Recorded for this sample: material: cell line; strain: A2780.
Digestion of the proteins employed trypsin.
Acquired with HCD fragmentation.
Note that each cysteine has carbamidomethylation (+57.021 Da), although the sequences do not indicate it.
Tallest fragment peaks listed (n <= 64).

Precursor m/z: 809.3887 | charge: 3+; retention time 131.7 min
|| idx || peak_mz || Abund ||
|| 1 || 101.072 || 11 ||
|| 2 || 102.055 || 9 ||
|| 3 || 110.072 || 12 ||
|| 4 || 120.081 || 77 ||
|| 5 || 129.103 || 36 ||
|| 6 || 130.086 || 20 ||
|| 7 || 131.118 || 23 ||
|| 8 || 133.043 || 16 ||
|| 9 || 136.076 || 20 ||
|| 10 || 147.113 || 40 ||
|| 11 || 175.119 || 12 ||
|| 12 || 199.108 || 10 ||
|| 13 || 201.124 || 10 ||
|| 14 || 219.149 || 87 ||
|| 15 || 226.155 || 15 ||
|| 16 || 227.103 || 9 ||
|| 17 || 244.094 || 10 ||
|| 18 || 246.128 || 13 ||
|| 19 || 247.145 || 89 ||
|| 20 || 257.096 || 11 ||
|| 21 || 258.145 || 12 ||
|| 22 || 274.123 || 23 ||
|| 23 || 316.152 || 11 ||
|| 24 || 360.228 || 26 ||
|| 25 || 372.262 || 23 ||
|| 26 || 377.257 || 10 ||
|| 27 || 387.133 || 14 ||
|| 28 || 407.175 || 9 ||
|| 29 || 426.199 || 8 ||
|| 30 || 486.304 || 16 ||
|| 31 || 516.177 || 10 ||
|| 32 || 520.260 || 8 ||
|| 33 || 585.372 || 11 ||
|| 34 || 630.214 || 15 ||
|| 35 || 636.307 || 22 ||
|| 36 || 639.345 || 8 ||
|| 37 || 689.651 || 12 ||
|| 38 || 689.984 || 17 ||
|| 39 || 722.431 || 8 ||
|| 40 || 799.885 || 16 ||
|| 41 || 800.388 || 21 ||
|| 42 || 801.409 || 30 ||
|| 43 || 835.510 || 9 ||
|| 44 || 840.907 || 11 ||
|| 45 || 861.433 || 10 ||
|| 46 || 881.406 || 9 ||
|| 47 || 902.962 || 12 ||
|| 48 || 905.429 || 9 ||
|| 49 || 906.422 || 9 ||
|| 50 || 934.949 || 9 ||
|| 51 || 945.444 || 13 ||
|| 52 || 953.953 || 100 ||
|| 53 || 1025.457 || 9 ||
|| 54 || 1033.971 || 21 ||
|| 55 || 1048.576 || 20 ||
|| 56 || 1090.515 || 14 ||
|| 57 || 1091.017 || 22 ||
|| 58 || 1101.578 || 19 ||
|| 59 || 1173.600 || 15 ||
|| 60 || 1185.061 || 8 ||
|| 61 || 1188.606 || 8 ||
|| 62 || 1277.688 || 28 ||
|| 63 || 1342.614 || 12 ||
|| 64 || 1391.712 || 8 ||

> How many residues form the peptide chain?
The peptide has 20 residues.

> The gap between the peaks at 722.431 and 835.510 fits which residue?
The observed gap, 113.079, agrees with the residue mass of leucine or isoleucine (L/I), 113.084.

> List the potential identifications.
FVLCPECENPETDLHVNPKK (0.99)

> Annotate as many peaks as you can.
imm. E 102.06; imm. H 110.07; imm. F 120.08; y1-H2O 129.10; y1-NH3 130.09; imm. C(cam) 133.04; y1 147.11; int. PE-CO 199.11; a2 219.15; int. PK 226.16; int. PE 227.10; int. EN 244.09; int. LC-CO 246.13; b2 247.15; int. LC 274.12; b3 360.23; y3 372.26; int. CPE 387.13; y4 486.30; int. PECE 516.18; b4 520.26; y5 585.37; y11^2+ 639.35; y17^3+ 689.65; y17^3+ M+1 689.98; y6 722.43; y7 835.51; y14^2+ 840.91; y15^2+ 905.43; y16-NH3^2+ 945.44; y16^2+ 953.95; y17-NH3^2+ 1025.46; y17^2+ 1033.97; y18^2+ 1090.52; y18^2+ M+1 1091.02; y11 1277.69